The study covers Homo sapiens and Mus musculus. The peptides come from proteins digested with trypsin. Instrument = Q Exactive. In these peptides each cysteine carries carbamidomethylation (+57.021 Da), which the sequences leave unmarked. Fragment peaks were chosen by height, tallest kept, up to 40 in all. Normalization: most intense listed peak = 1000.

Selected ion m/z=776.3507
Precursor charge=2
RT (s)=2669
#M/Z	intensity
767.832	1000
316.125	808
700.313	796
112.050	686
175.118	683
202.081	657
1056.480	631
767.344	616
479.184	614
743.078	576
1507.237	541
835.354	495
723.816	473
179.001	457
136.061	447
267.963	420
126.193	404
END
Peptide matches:
1) SNNYVQEPECRR	90%
Modified residues: only the fixed ones
Calculated monoisotopic mass: 1550.6896 Da
Precursor error: -1.8 ppm
Bonds covered: 5 of 11
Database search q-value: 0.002
Measured neutral mass: 1550.687 Da
Fragment matches: y1 175.118; b2 202.081; b3 316.125; b4 479.184; y5-NH3 700.313; precursor-H2O(2+) 767.344; precursor-NH3(2+) 767.832; b7 835.354; y8-NH3 1056.480